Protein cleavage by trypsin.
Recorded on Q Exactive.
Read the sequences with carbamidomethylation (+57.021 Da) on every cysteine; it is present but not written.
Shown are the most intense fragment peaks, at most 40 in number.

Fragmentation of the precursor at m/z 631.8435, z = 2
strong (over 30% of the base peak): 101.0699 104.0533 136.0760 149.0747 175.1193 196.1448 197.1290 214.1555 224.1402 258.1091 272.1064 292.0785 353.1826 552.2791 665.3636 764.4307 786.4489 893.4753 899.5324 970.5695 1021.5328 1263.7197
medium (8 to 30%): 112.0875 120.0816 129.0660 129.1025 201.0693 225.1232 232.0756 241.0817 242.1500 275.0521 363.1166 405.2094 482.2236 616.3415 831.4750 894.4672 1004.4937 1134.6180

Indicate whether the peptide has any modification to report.
No.

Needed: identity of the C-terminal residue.
It is arginine (R).

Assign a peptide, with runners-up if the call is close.
QLQEVLFTER (99%)

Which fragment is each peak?
101.0699 a1
112.0875 imm. R-NH3
120.0816 imm. F
175.1193 y1
214.1555 a2
224.1402 b2-H2O
225.1232 b2-NH3
242.1500 b2
258.1091 int. QE
353.1826 b3-NH3
405.2094 y3
482.2236 b4-NH3
552.2791 y4
665.3636 y5
764.4307 y6
893.4753 y7
1021.5328 y8
1134.6180 y9